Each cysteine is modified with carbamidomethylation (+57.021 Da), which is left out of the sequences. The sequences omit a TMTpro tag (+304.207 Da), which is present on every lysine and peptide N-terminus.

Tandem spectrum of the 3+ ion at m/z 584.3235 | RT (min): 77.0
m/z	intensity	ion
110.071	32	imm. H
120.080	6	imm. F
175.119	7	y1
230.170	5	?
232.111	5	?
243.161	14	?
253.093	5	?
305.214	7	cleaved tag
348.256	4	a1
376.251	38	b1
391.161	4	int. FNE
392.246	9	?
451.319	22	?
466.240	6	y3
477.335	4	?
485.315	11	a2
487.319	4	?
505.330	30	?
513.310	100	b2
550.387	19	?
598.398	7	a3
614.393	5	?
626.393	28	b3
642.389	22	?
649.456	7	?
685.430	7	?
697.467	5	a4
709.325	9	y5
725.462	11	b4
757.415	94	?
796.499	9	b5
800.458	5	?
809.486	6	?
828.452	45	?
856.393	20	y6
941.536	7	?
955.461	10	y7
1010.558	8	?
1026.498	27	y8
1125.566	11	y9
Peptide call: AHLVAVFNEYQR - 0.99
Modifications: only the fixed ones
Chemical formula: C74[13C]7H124N20[15N]2O21
Calculated mass: 1749.9487 Da
Error: -0.0 ppm
Matched intensity: 52%
Bonds covered: 9 of 11
Probable second peptide in the scan: SLHDALCVVK, charge 3, m/z 584.01; its peaks: 451.319 y1; 505.330 b2; 550.387 y2; 642.389 b3; 649.456 y3; 757.415 b4; 809.486 y4; 828.452 b5; 941.536 b6

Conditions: The sample was obtained from Mus musculus. Conditions of this sample: material: chondrocytes; extract: total protein (unenriched); fraction: 01. Proteolytic enzyme: trypsin. These spectra were measured on Orbitrap Fusion Lumos.